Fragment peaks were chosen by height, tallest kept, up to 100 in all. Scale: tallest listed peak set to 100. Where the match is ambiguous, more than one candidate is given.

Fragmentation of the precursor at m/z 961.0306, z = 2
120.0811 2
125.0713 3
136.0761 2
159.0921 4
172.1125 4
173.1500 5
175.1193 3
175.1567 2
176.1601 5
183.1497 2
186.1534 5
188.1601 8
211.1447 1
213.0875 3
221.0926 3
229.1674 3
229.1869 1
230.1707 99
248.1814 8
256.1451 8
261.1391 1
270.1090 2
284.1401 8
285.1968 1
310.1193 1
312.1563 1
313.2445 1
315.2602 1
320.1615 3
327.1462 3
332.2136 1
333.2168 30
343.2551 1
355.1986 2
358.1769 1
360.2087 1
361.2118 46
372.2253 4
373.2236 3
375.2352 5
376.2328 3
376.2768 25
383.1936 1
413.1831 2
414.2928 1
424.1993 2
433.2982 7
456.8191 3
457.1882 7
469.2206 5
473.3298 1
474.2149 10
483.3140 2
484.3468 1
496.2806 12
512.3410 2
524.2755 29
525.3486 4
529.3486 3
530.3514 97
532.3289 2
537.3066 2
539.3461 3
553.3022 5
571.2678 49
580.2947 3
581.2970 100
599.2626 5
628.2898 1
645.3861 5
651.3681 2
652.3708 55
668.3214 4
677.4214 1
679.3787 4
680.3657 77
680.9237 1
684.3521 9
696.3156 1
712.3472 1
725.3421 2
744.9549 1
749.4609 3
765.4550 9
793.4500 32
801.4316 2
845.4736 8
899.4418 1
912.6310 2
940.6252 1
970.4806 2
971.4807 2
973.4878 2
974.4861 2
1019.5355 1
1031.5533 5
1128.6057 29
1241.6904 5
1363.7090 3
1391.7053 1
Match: (tmt)-MYGVLPWN(-nh3)AFPGK(tmt)
Chance of being right: 75%
Not ruled out: something else (prob. 25%)
Identified fragments: F immonium at 120.0811, Y immonium at 136.0761, W immonium at 159.0921, LP-28 internal at 183.1497, LP internal at 211.1447, YG internal at 221.0926, tag ion at 230.1707, PW-28 internal at 256.1451, PW internal at 284.1401, YGV internal at 320.1615, a1 at 333.2168, b1 at 361.2118, y1 at 376.2768, N(-nh3)AFP internal at 413.1831, y2 at 433.2982, a2 at 496.2806, y3-18 at 512.3410, b2 at 524.2755, y3 at 530.3514, a3 at 553.3022, b3 at 581.2970, PWN(-nh3)AF internal at 599.2626, a4 at 652.3708, y4 at 677.4214, b4 at 680.3657, PWN(-nh3)AFP internal at 696.3156, a5 at 765.4550, b5 at 793.4500, y6 at 845.4736, y7 at 1031.5533, y8 at 1128.6057, y9 at 1241.6904, a10 at 1363.7090, b10 at 1391.7053

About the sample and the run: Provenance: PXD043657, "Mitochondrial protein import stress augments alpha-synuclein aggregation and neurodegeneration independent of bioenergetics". The specimen is from Mus musculus. Experimental condition: material: spinal cord, Triton X-100 insoluble fraction; extract: 0.5% Triton X-100 insoluble fraction. Proteolysis was carried out with trypsin. The measurements were made on Orbitrap Fusion Lumos.